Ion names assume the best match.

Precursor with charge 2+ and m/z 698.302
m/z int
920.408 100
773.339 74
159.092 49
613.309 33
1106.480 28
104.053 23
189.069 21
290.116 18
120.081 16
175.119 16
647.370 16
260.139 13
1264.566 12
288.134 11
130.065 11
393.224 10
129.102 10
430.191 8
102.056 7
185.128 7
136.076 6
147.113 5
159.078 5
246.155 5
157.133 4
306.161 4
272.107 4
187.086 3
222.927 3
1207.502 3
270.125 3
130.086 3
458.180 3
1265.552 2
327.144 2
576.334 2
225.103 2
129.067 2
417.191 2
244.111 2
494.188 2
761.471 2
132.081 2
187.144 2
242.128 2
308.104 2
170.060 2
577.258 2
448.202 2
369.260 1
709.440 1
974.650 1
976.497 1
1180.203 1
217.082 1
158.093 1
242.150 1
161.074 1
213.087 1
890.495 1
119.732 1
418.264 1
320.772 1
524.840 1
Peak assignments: {"920.408": "y7", "773.339": "y6", "159.092": "imm(W)", "613.309": "y5", "1106.480": "y8", "104.053": "imm(M)", "189.069": "b2", "290.116": "b3", "120.081": "imm(F)", "175.119": "y1", "260.139": "int. TW-CO", "1264.566": "y10", "288.134": "int. TW", "393.224": "y3", "136.076": "imm(Y)", "159.078": "int. GT", "246.155": "y2", "272.107": "b3-H2O", "270.125": "int. TW-H2O", "494.188": "int. WFC[Carbamidomethyl]", "308.104": "int. FC[Carbamidomethyl]", "158.093": "y1-NH3", "161.074": "a2"}
Best candidate: MGTWFC[Carbamidomethyl]GYFAR
Estimated confidence: secure
Modified residues: carbamidomethylation on C6
Elemental formula: C65H86N16O15S2
Intensity explained: 78%
Bond coverage: 9 of 10
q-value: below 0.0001
Protein match: Putative prephenate dehydrogenase (NVIE_0582, A0A060HDH4)
Order not fixed by the main ion series: G7-Y8

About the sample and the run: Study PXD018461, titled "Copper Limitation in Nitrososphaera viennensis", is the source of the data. This sample is of Nitrososphaera viennensis EN76 origin. The sample: strain: EN76; material: cells; treatment: copper limitation (TETA chelator); time: 13 days; extract: TRIzol protein extract. The protease here was trypsin. Instrument | Q Exactive Plus. Note that fragments of known charge are reported as if singly charged.